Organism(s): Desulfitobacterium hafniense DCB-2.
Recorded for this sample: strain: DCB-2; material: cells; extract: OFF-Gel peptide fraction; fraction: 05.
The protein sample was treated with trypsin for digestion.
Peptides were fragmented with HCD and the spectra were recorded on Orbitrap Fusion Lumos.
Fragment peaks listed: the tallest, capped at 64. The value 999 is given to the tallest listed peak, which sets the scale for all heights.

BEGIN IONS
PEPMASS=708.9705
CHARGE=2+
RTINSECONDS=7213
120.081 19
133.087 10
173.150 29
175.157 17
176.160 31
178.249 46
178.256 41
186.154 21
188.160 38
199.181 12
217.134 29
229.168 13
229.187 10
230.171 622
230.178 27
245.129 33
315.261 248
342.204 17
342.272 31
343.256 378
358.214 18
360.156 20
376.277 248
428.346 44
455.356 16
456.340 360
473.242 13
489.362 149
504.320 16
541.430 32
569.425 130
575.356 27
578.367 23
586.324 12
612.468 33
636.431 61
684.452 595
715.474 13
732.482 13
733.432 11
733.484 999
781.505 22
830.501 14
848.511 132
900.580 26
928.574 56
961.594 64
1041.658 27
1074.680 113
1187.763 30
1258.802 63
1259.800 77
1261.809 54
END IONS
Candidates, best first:
#1 [+229.1629]-ILIDPFLK[+229.1629] - 99%
Mass error: +7.5 ppm | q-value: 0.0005 | Neutral mass: 1415.926 Da | Order taken from the database: none
Peak annotations: immonium F 120.081; internal PF-CO 217.134; whole tag 230.171; internal PF 245.129; a1 315.261; internal LID 342.204; b1 343.256; internal PFL 358.214; internal DPF 360.156; y1 376.277; a2 428.346; b2 456.340; internal IDPF 473.242; y2 489.362; a3 541.430; b3 569.425; y3 636.431; b4 684.452; y4-H2O 715.474; y4 733.484; b5 781.505; y5-H2O 830.501; y5 848.511; a6 900.580; b6 928.574; y6 961.594; b7 1041.658; y7 1074.680